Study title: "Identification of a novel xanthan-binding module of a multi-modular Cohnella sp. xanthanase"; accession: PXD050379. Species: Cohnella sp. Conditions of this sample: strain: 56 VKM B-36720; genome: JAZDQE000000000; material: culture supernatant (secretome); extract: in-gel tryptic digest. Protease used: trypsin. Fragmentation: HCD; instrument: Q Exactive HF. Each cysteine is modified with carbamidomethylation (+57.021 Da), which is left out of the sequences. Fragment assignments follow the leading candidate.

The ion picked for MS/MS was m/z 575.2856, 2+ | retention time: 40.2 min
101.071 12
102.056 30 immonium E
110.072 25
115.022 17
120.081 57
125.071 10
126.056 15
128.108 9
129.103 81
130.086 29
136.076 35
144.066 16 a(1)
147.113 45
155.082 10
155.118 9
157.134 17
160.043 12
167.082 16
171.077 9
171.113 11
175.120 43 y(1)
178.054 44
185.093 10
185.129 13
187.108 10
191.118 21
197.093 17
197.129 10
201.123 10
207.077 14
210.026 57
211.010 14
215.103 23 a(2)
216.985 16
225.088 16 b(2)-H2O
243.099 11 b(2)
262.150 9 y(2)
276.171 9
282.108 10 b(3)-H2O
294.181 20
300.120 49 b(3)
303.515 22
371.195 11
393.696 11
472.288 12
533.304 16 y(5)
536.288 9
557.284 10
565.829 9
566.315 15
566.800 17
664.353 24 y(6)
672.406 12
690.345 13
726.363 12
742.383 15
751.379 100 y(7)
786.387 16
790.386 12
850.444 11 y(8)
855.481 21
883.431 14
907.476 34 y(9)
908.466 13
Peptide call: [Acetyl]-EAGVSMATVSR
Reliability: tentative, 60%
Precursor neutral mass: 1148.557 Da